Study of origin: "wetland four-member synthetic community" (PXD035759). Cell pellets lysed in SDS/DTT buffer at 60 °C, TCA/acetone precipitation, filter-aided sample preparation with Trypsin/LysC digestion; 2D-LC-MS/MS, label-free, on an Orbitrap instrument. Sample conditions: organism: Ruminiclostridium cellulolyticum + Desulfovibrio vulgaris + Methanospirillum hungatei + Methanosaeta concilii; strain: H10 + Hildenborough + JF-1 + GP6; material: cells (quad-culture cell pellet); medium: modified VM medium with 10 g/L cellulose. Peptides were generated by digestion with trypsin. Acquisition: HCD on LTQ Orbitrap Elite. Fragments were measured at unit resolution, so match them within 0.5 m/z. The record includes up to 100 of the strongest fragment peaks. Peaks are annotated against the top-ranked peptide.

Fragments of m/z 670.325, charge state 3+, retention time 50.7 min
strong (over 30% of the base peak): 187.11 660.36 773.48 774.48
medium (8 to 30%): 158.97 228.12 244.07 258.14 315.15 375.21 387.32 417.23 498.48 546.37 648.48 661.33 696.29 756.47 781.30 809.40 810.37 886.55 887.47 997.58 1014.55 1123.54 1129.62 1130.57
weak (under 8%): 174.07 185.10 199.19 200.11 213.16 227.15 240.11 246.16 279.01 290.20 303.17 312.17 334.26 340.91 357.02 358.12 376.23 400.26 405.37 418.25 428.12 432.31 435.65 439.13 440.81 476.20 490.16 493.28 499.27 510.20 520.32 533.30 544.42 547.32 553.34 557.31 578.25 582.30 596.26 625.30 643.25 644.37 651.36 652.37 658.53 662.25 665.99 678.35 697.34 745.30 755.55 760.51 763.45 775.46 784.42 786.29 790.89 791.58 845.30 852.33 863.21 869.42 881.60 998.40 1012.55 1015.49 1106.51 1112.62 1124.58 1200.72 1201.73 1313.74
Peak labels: {"y2": 246.16, "y3": 303.17, "y4": 417.23, "y5": 546.37, "y6": 660.36, "y7": 773.48, "y7++": 387.32, "y8": 886.55, "y9": 1014.55, "y10": 1129.62, "y11": 1200.72, "y12": 1313.74, "b2": 187.11, "b3": 258.14, "b4": 476.20, "b5": 533.30, "b6": 696.29, "b7": 809.40, "b9++": 498.48, "b10": 1123.54, "y2-H2O": 228.12, "y4-NH3": 400.26, "y7-NH3": 756.47, "y9-NH3": 997.58, "y12-H2O++": 648.48, "b3-H2O": 240.11, "a7": 781.30, "y6 13C": 661.33, "b6 13C": 697.34, "y7 13C": 774.48, "b7 13C": 810.37, "y8 13C": 887.47, "y9-NH3 13C": 998.40, "y9 13C": 1015.49, "b10 13C": 1124.58, "y10 13C": 1130.57}
ID: DAAW[Dioxidation]GYIADQILNENGVK
Estimated confidence: 0.90
Modifications: dioxidation on W4; Calculated mass: 2007.9538 Da; Backbone bonds with an ion: 15 of 17; Neutral mass: 2007.953 Da; Residues whose order the peaks leave open: D1-A2, V17-K18